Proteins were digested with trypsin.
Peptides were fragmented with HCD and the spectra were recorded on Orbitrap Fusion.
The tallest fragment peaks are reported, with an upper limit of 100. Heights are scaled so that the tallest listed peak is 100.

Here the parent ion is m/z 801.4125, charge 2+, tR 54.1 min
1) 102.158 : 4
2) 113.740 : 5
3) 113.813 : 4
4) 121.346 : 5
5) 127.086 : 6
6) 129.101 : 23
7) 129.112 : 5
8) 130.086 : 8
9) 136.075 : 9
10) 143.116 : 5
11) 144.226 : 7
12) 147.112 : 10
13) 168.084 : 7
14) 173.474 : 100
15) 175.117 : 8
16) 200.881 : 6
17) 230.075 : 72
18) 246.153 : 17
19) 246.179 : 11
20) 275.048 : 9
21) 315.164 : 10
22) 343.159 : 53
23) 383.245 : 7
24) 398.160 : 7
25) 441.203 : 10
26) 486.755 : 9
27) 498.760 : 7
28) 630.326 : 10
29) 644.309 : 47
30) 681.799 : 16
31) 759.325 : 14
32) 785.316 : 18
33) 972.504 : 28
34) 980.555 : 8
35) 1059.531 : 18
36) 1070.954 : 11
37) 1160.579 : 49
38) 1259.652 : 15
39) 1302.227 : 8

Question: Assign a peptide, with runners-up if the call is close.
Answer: DNLVTSPHDITYVK 99%

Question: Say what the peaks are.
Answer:
m/z 147.112: y1
m/z 246.179: y2
m/z 972.504: y8
m/z 486.755: y8++
m/z 1059.531: y9
m/z 1160.579: y10
m/z 1259.652: y11
m/z 630.326: y11++
m/z 230.075: b2
m/z 343.159: b3
m/z 129.101: y1-H2O
m/z 130.086: y1-NH3
m/z 315.164: a3
m/z 136.075: imm(Y)